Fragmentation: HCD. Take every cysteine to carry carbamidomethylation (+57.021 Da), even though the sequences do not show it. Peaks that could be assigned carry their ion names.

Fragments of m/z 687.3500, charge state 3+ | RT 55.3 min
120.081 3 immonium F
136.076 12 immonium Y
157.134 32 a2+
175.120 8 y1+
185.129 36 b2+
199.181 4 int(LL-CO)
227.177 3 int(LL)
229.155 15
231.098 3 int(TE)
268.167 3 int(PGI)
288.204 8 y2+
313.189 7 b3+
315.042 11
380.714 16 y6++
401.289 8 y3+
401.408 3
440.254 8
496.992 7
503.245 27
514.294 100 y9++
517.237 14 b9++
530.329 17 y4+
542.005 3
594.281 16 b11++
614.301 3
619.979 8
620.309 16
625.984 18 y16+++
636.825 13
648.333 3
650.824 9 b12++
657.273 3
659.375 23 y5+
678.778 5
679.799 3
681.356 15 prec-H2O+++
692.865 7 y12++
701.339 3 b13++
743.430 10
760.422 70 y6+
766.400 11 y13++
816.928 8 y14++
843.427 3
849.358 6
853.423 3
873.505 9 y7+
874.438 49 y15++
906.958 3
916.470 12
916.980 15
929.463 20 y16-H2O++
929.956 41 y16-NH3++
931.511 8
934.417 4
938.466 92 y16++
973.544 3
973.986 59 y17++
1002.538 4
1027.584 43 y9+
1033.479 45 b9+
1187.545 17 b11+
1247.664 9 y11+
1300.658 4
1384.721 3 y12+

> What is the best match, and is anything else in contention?
1. LAQDTFHGYPGITEELLR [fairly high, 90%]